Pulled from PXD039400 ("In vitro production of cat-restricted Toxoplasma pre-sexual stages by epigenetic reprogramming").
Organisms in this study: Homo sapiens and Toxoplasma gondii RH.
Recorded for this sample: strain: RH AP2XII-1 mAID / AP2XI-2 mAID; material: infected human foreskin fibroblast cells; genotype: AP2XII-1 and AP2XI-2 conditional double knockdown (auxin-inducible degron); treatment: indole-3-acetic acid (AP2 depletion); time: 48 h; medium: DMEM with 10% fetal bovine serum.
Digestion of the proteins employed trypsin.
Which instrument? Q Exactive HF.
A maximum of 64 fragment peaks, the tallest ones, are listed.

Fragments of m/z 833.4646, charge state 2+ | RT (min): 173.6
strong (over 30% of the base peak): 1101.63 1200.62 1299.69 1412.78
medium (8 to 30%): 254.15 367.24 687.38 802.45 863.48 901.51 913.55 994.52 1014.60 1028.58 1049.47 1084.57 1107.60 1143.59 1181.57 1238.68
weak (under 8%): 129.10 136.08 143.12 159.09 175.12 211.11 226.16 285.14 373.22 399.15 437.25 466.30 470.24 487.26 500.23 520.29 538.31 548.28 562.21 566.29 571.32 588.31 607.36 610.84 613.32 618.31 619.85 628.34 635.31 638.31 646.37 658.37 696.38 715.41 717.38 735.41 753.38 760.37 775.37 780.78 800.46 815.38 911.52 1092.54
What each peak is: 175.12 = y1, 373.22 = y3, 487.26 = y4, 588.31 = y5, 687.38 = y6, 800.46 = y7, 913.55 = y8, 1028.58 = y9, 1143.59 = y10, 1200.62 = y11, 1299.69 = y12, 1412.78 = y13, 254.15 = b2, 367.24 = b3, 466.30 = b4, 753.38 = b7, 470.24 = y4-NH3, 226.16 = a2
Rank 1: [Delta:H(2)C(2)]-VQIVGDDLLVTNPTR, 0.85; alternatively something unlisted, 0.15
PTMs: an acetaldehyde adduct on the N-terminus
Calculated mass: 1664.9097 Da
Mass error: +2.9 ppm
Protein: Enolase 2 (ENO2, Q9BPL7)
Location: 325-339
Protein's organism: Toxoplasma gondii